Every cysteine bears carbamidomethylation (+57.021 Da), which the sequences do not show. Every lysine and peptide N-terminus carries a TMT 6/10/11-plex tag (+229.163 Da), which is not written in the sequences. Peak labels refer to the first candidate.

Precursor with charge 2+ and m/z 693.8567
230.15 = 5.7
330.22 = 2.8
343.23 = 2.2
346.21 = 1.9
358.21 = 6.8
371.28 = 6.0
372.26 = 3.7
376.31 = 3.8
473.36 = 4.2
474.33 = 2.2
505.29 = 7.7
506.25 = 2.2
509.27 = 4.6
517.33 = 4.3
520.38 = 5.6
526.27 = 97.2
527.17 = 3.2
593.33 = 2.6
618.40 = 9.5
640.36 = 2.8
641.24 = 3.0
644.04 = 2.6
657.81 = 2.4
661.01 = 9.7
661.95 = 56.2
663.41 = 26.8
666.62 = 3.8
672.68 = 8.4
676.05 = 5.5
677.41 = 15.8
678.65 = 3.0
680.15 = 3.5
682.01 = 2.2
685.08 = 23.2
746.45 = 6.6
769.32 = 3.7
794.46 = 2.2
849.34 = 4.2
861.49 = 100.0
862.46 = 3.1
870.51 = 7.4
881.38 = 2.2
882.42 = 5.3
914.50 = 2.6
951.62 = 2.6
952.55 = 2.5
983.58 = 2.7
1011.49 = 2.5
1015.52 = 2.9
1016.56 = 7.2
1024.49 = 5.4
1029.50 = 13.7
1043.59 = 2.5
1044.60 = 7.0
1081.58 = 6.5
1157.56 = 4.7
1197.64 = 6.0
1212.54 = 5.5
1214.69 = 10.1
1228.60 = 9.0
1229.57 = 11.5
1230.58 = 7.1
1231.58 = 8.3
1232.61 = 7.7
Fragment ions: [(526.27, "y4"), (641.24, "y5 +D"), (769.32, "y6 +Q"), (882.42, "y7 +I"), (1029.50, "y8 +F"), (358.21, "b1 +Q"), (505.29, "b2 +F"), (618.40, "b3 +I"), (746.45, "b4 +Q"), (861.49, "b5 +D"), (1024.49, "b6 +Y"), (1081.58, "b7 +G"), (1212.54, "b8 +M"), (346.21, "y3-NH3"), (509.27, "y4-NH3"), (1011.49, "y8-H2O"), (330.22, "a1"), (685.08, "p-H2O++"), (506.25, "b2 isotope"), (527.17, "y4 isotope"), (862.46, "b5 isotope")]
Rank 1: QFIQDYGMR [99%]
Modified residues: only the fixed ones; Explained intensity: 52%; Species: Homo sapiens; Order taken from the database: none

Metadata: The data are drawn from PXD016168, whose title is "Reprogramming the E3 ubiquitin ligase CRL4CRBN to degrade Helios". The biological material was derived from Homo sapiens. The sample: run type: fraction series; strain: Jurkat; material: cells; health: T-cell acute lymphoblastic leukemia cell line; time: 4 hours; tmt channels: vehicle (DMSO) x3, ALV1 1 µM, ALV2 1 µM; fraction: 7. Digestion protease: trypsin. Fragmentation by CID; spectra measured on Orbitrap Fusion Lumos. Fragment masses are of low resolution, good to about 0.5 m/z.